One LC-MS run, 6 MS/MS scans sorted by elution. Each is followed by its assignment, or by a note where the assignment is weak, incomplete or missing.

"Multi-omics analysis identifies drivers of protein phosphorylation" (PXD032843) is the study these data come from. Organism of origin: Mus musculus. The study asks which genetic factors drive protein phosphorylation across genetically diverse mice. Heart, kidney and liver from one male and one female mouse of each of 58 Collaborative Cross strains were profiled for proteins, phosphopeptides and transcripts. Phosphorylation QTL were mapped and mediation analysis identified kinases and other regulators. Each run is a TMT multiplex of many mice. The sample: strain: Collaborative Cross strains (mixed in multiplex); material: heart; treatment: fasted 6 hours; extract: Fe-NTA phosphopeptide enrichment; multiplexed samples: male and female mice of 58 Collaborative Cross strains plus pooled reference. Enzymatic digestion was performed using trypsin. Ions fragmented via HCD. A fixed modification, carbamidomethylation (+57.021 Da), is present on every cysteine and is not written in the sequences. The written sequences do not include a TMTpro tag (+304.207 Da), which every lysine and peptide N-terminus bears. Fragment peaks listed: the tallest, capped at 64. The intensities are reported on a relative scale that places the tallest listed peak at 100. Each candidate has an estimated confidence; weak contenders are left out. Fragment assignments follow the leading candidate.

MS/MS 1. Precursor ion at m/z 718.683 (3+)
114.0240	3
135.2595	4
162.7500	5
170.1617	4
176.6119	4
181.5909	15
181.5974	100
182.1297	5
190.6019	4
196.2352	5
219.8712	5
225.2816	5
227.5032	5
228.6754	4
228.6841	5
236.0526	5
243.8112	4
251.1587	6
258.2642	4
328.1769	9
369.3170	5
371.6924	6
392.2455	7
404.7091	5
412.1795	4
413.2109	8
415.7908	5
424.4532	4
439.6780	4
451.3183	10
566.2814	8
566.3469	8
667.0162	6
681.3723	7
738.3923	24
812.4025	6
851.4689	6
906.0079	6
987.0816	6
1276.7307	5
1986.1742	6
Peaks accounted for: y1 = 451.32 | y2 = 566.35 | y3 = 681.37 | y4 = 738.39 | y5 = 851.47 | b1 = 392.25 | b4-H3PO4++ = 328.18 | b5-H3PO4++ = 371.69
Sequence: SHS(ph)GSTFGTGLGDDK
P(correct): 90%
Also possible: SHSGS(ph)TFGTGLGDDK - 5%
Monoisotopic mass: 2153.0287 Da
Protein: Nebulette (Nebl, B7ZCI2)
Residues whose order the peaks leave open: H2-G10

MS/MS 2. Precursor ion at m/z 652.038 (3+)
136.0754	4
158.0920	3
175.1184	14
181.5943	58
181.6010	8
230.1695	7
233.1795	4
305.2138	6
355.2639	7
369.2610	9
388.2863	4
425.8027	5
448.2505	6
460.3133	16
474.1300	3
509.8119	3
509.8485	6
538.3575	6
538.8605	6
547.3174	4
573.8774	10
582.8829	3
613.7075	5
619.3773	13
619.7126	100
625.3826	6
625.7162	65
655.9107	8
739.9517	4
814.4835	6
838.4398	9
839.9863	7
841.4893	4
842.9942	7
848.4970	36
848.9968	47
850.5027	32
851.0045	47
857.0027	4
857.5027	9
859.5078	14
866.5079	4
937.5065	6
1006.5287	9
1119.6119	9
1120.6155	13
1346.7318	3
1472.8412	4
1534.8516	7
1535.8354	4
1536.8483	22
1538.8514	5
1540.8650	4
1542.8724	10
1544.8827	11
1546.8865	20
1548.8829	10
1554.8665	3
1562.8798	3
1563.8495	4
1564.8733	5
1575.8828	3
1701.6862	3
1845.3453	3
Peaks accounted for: y1 = 175.12 | y4 = 448.25 | y5 = 547.32 | y8 = 838.44 | y9 = 937.51 | b1++ = 369.26 | b2++ = 425.80 | y1-NH3 = 158.09 | y10-H3PO4 = 1006.53 | y11-H3PO4 = 1119.61 | b3-H3PO4++ = 460.31 | b4-H3PO4++ = 509.85 | b5-H3PO4++ = 538.36 | b6-H3PO4++ = 573.88 | b9-H2O = 1575.88 | precursor-H3PO4+++ = 619.38 | immonium Y = 136.08 | cleaved tag = 305.21 | b5-H3PO4++ iso1 = 538.86
Sequence: KLS(ph)VGAYVSSVR
P(correct): 99%
Monoisotopic mass: 1953.0946 Da
Protein: SEC23-interacting protein (Sec23ip, Q6NZC7)
Residues whose order the peaks leave open: G5-Y7, S9-V11

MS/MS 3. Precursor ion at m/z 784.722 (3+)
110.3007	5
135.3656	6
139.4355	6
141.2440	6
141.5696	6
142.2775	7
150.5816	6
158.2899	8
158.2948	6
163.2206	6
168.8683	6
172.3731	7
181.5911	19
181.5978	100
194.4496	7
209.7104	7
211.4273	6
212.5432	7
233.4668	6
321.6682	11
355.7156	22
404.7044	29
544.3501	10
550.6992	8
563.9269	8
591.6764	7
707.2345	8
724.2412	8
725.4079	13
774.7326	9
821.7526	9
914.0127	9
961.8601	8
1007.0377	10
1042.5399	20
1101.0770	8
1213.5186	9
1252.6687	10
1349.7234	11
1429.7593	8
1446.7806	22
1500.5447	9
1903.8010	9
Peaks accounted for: y9 = 1042.54 | y11 = 1252.67 | y12 = 1349.72 | y13 = 1446.78 | b2++ = 321.67 | y13-NH3 = 1429.76 | b2-H3PO4 = 544.35 | b4-H3PO4++ = 404.70
Sequence: RT(ph)PS(ph)PPPLPQWTQGVAR
P(correct): 90%
Monoisotopic mass: 2351.1513 Da
Protein: Proline rich basic protein 1 (Prob1, A0A087WR45)
Residues whose order the peaks leave open: R1-T2, P3-S4, P7-L8, P9-R17

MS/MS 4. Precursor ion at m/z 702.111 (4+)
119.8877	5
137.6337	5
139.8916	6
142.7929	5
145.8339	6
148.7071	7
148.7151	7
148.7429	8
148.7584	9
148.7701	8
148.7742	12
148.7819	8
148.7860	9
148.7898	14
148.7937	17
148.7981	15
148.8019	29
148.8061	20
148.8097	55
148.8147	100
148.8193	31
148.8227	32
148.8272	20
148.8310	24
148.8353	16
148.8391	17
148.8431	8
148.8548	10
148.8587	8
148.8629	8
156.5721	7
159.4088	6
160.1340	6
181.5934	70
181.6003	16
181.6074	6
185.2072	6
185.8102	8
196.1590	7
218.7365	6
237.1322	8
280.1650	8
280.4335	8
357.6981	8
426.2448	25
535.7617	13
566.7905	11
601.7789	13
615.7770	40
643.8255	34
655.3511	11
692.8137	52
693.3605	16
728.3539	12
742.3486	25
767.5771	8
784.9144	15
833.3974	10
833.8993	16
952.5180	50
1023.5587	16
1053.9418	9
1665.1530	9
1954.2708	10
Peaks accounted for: y4 = 426.24 | y6 = 655.35 | y9 = 952.52 | y10 = 1023.56 | b6++ = 535.76 | b7++ = 615.78 | b9++ = 692.81 | b10++ = 742.35 | b7-H3PO4++ = 566.79 | b9-H3PO4++ = 643.83 | b10-H3PO4++ = 693.36 | b12-H2O++ = 833.40 | b12-NH3++ = 833.90
Sequence: RLS(ph)EEACPGVLSVAPTVTQPPGR
P(correct): 90%
Monoisotopic mass: 2804.4217 Da
Protein: A-kinase anchor protein 1, mitochondrial (Akap1, O08715)
Residues whose order the peaks leave open: R1-A6, P8-G9, L11-V13, P15-V17, T18-Q19, P20-R23

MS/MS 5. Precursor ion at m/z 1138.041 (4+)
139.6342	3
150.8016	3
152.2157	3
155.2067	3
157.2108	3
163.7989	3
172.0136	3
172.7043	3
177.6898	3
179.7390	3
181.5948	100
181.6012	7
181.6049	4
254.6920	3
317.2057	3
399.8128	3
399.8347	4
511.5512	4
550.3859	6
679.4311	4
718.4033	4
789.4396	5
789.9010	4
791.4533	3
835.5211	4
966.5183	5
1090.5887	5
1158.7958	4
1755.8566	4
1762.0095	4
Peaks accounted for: y2 = 550.39 | y3 = 679.43 | y5 = 835.52 | b4 = 718.40 | b5 = 789.44
Sequence: VQGEAVSNIQENTQT(ph)PTVQEESEEEEVDETGVEVK
P(correct): 20%
Also possible: VQGEAVS(ph)NIQENTQTPTVQEESEEEEVDETGVEVK - 15%; VQGEAVSNIQENTQTPTVQEES(ph)EEEEVDETGVEVK - 10%; VQGEAVSNIQENTQTPTVQEESEEEEVDET(ph)GVEVK - 5%; other - 50%

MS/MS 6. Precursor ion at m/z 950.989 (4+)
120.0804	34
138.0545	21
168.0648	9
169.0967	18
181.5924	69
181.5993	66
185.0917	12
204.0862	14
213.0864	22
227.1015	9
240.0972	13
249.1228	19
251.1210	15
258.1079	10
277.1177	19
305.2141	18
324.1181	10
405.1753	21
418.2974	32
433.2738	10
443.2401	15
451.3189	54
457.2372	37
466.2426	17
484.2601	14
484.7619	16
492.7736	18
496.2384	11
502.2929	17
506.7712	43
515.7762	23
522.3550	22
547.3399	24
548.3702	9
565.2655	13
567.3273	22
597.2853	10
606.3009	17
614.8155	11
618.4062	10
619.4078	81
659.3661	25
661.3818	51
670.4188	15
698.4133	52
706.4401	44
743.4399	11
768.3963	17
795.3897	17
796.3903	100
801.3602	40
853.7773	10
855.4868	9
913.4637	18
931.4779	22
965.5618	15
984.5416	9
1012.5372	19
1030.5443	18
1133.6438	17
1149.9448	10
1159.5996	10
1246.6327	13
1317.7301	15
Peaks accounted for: y1 = 451.32 | y2 = 522.36 | y3 = 619.41 | y4 = 706.44 | y7 = 965.56 | y9 = 1133.64 | y9++ = 567.33 | y11 = 1317.73 | y11++ = 659.37 | b2 = 433.27 | b5 = 796.39 | b3-H3PO4 = 502.29 | b5-H3PO4 = 698.41 | a5 = 768.40 | internal-DAFA = 405.18 | internal-PVPESS = 597.29 | immonium F = 120.08 | cleaved tag = 305.21
Sequence: GAS(ph)PVPESSLTADLLSVDAFAAPSPASTASPAK
P(correct): 90%
Monoisotopic mass: 3799.9418 Da
Protein: Clathrin coat assembly protein AP180 (Snap91, Q61548)
Residues whose order the peaks leave open: G1-A2, S3-V5, P6-A22, P23-S24, P25-A26, S27-A29